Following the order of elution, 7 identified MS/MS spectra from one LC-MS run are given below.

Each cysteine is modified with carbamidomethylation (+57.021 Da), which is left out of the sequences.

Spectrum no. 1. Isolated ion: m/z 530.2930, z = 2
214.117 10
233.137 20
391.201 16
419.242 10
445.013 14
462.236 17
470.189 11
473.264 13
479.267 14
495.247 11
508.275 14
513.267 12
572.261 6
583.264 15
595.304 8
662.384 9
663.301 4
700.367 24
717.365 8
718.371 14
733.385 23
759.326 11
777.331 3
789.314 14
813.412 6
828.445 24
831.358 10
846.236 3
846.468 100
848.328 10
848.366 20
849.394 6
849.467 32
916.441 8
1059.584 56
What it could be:
  NVLNENTKK 0.90
Identified fragments:
214.117 10 b2
233.137 20 unknown
391.201 16 unknown
419.242 10 unknown
445.013 14 unknown
462.236 17 unknown
470.189 11 unknown
473.264 13 y8^2+
479.267 14 unknown
495.247 11 unknown
508.275 14 unknown
513.267 12 unknown
572.261 6 unknown
583.264 15 unknown
595.304 8 unknown
662.384 9 unknown
663.301 4 unknown
700.367 24 unknown
717.365 8 unknown
718.371 14 unknown
733.385 23 y6
759.326 11 unknown
777.331 3 unknown
789.314 14 unknown
813.412 6 unknown
828.445 24 y7-H2O
831.358 10 unknown
846.236 3 unknown
846.468 100 y7
848.328 10 unknown
848.366 20 unknown
849.394 6 unknown
849.467 32 unknown
916.441 8 unknown
1059.584 56 precursor

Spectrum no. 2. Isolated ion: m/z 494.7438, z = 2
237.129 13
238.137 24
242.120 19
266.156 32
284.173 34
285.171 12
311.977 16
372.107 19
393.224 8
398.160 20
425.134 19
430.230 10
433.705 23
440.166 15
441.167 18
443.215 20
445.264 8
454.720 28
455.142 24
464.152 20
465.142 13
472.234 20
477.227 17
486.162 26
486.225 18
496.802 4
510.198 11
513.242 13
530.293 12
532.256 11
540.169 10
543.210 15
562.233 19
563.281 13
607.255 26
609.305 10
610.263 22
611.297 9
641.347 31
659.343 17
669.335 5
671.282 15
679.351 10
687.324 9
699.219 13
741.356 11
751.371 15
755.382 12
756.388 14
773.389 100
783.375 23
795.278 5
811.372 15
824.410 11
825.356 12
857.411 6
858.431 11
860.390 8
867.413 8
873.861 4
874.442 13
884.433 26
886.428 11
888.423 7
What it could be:
  NTNEFVHK 0.98
Source protein: Selenocysteine lyase/Cysteine desulfurase (SAMN05444388_11558, A0A1M5V0B9)
Identified fragments:
237.129 13 unknown
238.137 24 unknown
242.120 19 unknown
266.156 32 unknown
284.173 34 y2
285.171 12 unknown
311.977 16 unknown
372.107 19 unknown
393.224 8 unknown
398.160 20 unknown
425.134 19 unknown
430.230 10 unknown
433.705 23 unknown
440.166 15 unknown
441.167 18 b4-H2O
443.215 20 unknown
445.264 8 unknown
454.720 28 unknown
455.142 24 unknown
464.152 20 unknown
465.142 13 unknown
472.234 20 unknown
477.227 17 unknown
486.162 26 unknown
486.225 18 precursor-NH3^2+
496.802 4 unknown
510.198 11 unknown
513.242 13 internal-EFVH
530.293 12 unknown
532.256 11 unknown
540.169 10 unknown
543.210 15 unknown
562.233 19 unknown
563.281 13 unknown
607.255 26 unknown
609.305 10 unknown
610.263 22 unknown
611.297 9 unknown
641.347 31 y5-H2O
659.343 17 y5
669.335 5 unknown
671.282 15 unknown
679.351 10 unknown
687.324 9 unknown
699.219 13 unknown
741.356 11 unknown
751.371 15 unknown
755.382 12 y6-H2O
756.388 14 unknown
773.389 100 y6
783.375 23 unknown
795.278 5 unknown
811.372 15 unknown
824.410 11 unknown
825.356 12 b7-NH3
857.411 6 y7-NH3
858.431 11 unknown
860.390 8 unknown
867.413 8 unknown
873.861 4 unknown
874.442 13 y7
884.433 26 unknown
886.428 11 unknown
888.423 7 unknown

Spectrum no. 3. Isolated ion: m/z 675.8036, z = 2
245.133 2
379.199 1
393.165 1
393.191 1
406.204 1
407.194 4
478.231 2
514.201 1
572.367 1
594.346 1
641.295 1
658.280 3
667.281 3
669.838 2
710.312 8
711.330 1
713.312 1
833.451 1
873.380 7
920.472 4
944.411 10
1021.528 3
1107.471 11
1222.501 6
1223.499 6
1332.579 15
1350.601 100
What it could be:
  KDYAYTESSMR 0.95
Source protein: Acyl-CoA dehydrogenase (SAMN05444388_102312, A0A1M5IYV0)
Identified fragments:
245.133 2 unknown
379.199 1 a3
393.165 1 unknown
393.191 1 y3
406.204 1 unknown
407.194 4 b3
478.231 2 b4
514.201 1 unknown
572.367 1 unknown
594.346 1 unknown
641.295 1 b5
658.280 3 unknown
667.281 3 precursor-NH3^2+
669.838 2 unknown
710.312 8 y6
711.330 1 unknown
713.312 1 unknown
833.451 1 unknown
873.380 7 y7
920.472 4 unknown
944.411 10 y8
1021.528 3 unknown
1107.471 11 y9
1222.501 6 y10
1223.499 6 y10 isotope
1332.579 15 unknown
1350.601 100 precursor

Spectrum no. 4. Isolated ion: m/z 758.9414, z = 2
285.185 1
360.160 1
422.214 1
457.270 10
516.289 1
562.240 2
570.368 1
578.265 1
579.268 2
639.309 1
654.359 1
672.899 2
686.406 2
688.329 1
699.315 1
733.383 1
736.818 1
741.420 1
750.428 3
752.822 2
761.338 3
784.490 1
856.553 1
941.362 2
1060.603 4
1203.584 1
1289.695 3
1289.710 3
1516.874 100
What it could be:
  KVGETAFTILPNVK 0.90
Source protein: Acyl-CoA synthetase (AMP-forming)/AMP-acid ligase II-like protein (Fjoh_4782, A5FAI7)
Identified fragments:
285.185 1 unknown
360.160 1 unknown
422.214 1 unknown
457.270 10 y4
516.289 1 unknown
562.240 2 unknown
570.368 1 y5
578.265 1 unknown
579.268 2 unknown
639.309 1 unknown
654.359 1 unknown
672.899 2 unknown
686.406 2 unknown
688.329 1 unknown
699.315 1 unknown
733.383 1 b7
736.818 1 unknown
741.420 1 unknown
750.428 3 precursor-NH3^2+
752.822 2 unknown
761.338 3 unknown
784.490 1 y7
856.553 1 unknown
941.362 2 unknown
1060.603 4 b10
1203.584 1 unknown
1289.695 3 unknown
1289.710 3 y12
1516.874 100 precursor

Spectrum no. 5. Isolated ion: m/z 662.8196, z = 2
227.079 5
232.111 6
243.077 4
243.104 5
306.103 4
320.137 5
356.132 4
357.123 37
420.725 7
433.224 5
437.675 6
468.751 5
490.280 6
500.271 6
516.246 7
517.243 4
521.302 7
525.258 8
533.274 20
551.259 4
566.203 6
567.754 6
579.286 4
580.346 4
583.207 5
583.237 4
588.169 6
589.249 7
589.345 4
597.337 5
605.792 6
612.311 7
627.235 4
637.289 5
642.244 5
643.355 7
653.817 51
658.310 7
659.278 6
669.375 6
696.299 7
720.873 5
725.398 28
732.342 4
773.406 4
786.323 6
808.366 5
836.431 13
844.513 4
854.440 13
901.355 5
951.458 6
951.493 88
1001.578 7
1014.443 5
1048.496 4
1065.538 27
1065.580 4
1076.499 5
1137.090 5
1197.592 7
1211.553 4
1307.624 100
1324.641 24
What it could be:
  QMNPEGFNLFK 0.99
Identified fragments:
227.079 5 unknown
232.111 6 a2
243.077 4 b2-NH3
243.104 5 unknown
306.103 4 unknown
320.137 5 unknown
356.132 4 unknown
357.123 37 b3-NH3
420.725 7 unknown
433.224 5 unknown
437.675 6 unknown
468.751 5 unknown
490.280 6 unknown
500.271 6 unknown
516.246 7 unknown
517.243 4 unknown
521.302 7 unknown
525.258 8 unknown
533.274 20 y9^2+
551.259 4 unknown
566.203 6 unknown
567.754 6 unknown
579.286 4 unknown
580.346 4 unknown
583.207 5 unknown
583.237 4 unknown
588.169 6 unknown
589.249 7 unknown
589.345 4 unknown
597.337 5 unknown
605.792 6 unknown
612.311 7 unknown
627.235 4 unknown
637.289 5 unknown
642.244 5 unknown
643.355 7 unknown
653.817 51 precursor-H2O^2+
658.310 7 unknown
659.278 6 unknown
669.375 6 unknown
696.299 7 unknown
720.873 5 unknown
725.398 28 y6
732.342 4 unknown
773.406 4 unknown
786.323 6 b7-H2O
808.366 5 unknown
836.431 13 y7-H2O
844.513 4 unknown
854.440 13 y7
901.355 5 b8-NH3
951.458 6 unknown
951.493 88 y8
1001.578 7 unknown
1014.443 5 b9-NH3
1048.496 4 unknown
1065.538 27 y9
1065.580 4 unknown
1076.499 5 unknown
1137.090 5 unknown
1197.592 7 unknown
1211.553 4 unknown
1307.624 100 unknown
1324.641 24 precursor

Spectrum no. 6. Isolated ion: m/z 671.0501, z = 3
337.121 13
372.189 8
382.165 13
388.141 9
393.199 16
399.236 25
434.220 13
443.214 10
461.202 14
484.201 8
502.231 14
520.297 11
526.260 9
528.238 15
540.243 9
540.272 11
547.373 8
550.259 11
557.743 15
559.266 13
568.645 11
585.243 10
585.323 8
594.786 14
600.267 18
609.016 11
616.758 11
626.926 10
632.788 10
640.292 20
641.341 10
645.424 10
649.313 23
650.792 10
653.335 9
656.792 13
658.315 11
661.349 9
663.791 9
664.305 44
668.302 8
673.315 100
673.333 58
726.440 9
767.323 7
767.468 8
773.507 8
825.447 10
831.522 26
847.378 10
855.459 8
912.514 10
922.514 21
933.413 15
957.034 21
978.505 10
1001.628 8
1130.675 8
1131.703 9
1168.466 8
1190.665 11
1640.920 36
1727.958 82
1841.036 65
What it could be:
  VALSGNEPLEGISVVLKGTK 0.90
Source protein: Iron complex outermembrane recepter protein (SAMN05444388_104265, A0A1M5MQV2)
Identified fragments:
337.121 13 unknown
372.189 8 internal-LSGN
382.165 13 unknown
388.141 9 unknown
393.199 16 unknown
399.236 25 unknown
434.220 13 unknown
443.214 10 unknown
461.202 14 unknown
484.201 8 unknown
502.231 14 unknown
520.297 11 unknown
526.260 9 unknown
528.238 15 unknown
540.243 9 unknown
540.272 11 unknown
547.373 8 unknown
550.259 11 unknown
557.743 15 unknown
559.266 13 unknown
568.645 11 unknown
585.243 10 unknown
585.323 8 unknown
594.786 14 unknown
600.267 18 unknown
609.016 11 unknown
616.758 11 unknown
626.926 10 unknown
632.788 10 unknown
640.292 20 unknown
641.341 10 unknown
645.424 10 y6
649.313 23 unknown
650.792 10 unknown
653.335 9 b7-H2O
656.792 13 unknown
658.315 11 unknown
661.349 9 unknown
663.791 9 unknown
664.305 44 unknown
668.302 8 unknown
673.315 100 unknown
673.333 58 unknown
726.440 9 y14-H2O^2+
767.323 7 unknown
767.468 8 unknown
773.507 8 unknown
825.447 10 unknown
831.522 26 y8
847.378 10 unknown
855.459 8 y17-H2O^2+
912.514 10 y18-NH3^2+
922.514 21 unknown
933.413 15 unknown
957.034 21 unknown
978.505 10 unknown
1001.628 8 y10
1130.675 8 y11
1131.703 9 unknown
1168.466 8 unknown
1190.665 11 unknown
1640.920 36 y16
1727.958 82 y17
1841.036 65 y18

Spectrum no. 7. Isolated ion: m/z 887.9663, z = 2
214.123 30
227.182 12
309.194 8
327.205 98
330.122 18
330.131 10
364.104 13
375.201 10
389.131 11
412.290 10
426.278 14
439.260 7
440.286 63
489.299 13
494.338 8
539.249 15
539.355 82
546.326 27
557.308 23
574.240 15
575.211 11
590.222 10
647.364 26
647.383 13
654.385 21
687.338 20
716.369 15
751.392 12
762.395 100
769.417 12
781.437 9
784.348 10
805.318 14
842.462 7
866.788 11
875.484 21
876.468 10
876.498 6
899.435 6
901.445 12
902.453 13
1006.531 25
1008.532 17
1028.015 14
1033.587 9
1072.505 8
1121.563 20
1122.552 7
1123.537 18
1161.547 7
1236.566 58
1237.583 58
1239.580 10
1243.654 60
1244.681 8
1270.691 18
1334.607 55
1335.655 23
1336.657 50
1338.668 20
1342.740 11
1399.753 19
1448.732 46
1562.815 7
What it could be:
  NVILVDDMIDTGGTLAK 0.99
Identified fragments:
214.123 30 unknown
227.182 12 unknown
309.194 8 b3-H2O
327.205 98 b3
330.122 18 unknown
330.131 10 internal-VDD
364.104 13 unknown
375.201 10 unknown
389.131 11 unknown
412.290 10 a4
426.278 14 unknown
439.260 7 unknown
440.286 63 b4
489.299 13 y5
494.338 8 unknown
539.249 15 unknown
539.355 82 b5
546.326 27 y6
557.308 23 unknown
574.240 15 unknown
575.211 11 unknown
590.222 10 unknown
647.364 26 y7
647.383 13 unknown
654.385 21 b6
687.338 20 unknown
716.369 15 y14-NH3^2+
751.392 12 b7-H2O
762.395 100 y8
769.417 12 b7
781.437 9 unknown
784.348 10 unknown
805.318 14 unknown
842.462 7 unknown
866.788 11 unknown
875.484 21 y9
876.468 10 unknown
876.498 6 unknown
899.435 6 unknown
901.445 12 unknown
902.453 13 unknown
1006.531 25 y10
1008.532 17 unknown
1028.015 14 unknown
1033.587 9 unknown
1072.505 8 unknown
1121.563 20 y11
1122.552 7 unknown
1123.537 18 unknown
1161.547 7 unknown
1236.566 58 y12
1237.583 58 unknown
1239.580 10 unknown
1243.654 60 unknown
1244.681 8 unknown
1270.691 18 unknown
1334.607 55 unknown
1335.655 23 y13
1336.657 50 unknown
1338.668 20 unknown
1342.740 11 unknown
1399.753 19 unknown
1448.732 46 y14
1562.815 7 unknown

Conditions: The biological source of the sample is Flavobacterium johnsoniae. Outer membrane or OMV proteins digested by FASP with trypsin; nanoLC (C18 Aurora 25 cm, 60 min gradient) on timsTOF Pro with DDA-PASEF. The sample: medium: CYE medium. Digest: trypsin. MS/MS acquired on timsTOF Pro.